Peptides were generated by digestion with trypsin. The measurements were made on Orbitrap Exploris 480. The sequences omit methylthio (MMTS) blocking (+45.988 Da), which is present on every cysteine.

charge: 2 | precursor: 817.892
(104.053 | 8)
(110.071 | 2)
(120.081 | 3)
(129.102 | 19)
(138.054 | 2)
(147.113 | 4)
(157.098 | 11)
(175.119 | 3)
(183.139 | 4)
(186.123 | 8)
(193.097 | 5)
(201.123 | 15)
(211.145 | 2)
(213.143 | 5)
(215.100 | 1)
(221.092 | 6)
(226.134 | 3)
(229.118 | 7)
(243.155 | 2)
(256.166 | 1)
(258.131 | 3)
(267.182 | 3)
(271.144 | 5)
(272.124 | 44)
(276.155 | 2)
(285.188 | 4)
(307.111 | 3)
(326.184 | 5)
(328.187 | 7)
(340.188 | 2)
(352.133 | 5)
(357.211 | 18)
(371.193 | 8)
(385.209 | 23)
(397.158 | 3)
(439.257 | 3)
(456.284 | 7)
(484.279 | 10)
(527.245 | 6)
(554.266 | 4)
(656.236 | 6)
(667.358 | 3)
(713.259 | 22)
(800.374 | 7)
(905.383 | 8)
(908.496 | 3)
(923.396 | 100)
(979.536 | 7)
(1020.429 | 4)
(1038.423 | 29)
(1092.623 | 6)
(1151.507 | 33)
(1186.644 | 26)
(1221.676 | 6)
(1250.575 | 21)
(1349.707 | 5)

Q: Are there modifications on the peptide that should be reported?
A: Nope.

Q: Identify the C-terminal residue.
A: Lysine, symbol K.

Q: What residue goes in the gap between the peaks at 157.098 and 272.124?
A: Observed 115.026, residue mass 115.027, matched to aspartate (D).

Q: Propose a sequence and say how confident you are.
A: {"GVDIVLDPLGGSDTCK": "firm, 99%"}

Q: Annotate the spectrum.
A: 129.10 a2, 147.11 y1, 157.10 b2, 201.12 int(DI-CO), 211.15 int(PL), 229.12 int(DI), 272.12 b3, 328.19 int(VDI), 357.21 a4, 385.21 b4, 397.16 y3, 439.26 int(LDPL), 456.28 a5, 484.28 b5, 527.25 int(PLGGSD), 656.24 y6, 713.26 y7, 905.38 y9-H2O, 923.40 y9, 1038.42 y10, 1151.51 y11, 1250.58 y12

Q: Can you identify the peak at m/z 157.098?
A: m/z 157.098 is identified as b2, representing the first 2 residues (GV), charge 1+.

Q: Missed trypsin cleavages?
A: None present.

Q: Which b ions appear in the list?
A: b2, b3, b4 and b5.

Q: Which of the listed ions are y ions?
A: y1, y3, y6, y7, y9, y10, y11 and y12.